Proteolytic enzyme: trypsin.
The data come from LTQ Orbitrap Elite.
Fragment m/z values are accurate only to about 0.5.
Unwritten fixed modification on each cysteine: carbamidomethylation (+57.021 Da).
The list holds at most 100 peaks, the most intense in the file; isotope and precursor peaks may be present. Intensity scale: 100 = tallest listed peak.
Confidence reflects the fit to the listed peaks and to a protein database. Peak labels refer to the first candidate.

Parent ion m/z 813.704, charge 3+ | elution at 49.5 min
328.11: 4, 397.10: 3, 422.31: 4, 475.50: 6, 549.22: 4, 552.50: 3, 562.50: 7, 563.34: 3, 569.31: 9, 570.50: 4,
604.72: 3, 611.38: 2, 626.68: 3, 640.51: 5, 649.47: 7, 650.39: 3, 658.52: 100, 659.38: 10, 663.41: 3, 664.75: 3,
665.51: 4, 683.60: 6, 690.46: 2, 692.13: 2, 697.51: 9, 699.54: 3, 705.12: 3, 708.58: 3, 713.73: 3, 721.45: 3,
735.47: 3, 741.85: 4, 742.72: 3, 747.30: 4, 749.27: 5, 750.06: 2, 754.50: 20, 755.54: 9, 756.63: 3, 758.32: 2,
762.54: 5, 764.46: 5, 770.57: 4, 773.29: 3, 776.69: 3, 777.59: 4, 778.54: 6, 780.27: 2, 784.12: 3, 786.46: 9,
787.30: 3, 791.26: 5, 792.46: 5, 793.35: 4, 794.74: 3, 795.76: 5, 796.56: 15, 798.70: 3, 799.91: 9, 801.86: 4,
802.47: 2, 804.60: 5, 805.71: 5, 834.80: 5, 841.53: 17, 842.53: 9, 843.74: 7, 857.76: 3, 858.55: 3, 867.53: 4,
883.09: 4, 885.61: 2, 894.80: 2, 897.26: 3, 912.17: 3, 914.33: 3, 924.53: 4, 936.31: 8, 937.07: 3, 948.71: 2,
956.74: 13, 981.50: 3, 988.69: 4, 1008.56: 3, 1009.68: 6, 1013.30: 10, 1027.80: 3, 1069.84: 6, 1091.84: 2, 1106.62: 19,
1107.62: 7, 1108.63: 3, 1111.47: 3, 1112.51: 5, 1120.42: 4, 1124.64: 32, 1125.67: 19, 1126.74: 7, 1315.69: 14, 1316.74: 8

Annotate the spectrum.
422.31 y3
569.31 y4
570.50 y4 isotope
640.51 y5
658.52 y12^2
697.51 y6
754.50 y7
755.54 y7 isotope
799.91 b14^2
841.53 y8
842.53 y8 isotope
956.74 y17^2
1008.56 b9-NH3
1013.30 y18^2
1106.62 b10-H2O
1124.64 b10
1125.67 b10 isotope
1315.69 y12
1316.74 y12 isotope

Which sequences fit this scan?
EATLIDNHMVPDDFSGGAFM[Oxidation]QK (99%)

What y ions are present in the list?
y3, y4, y5, y6, y7, y8, y12, y17 and y18.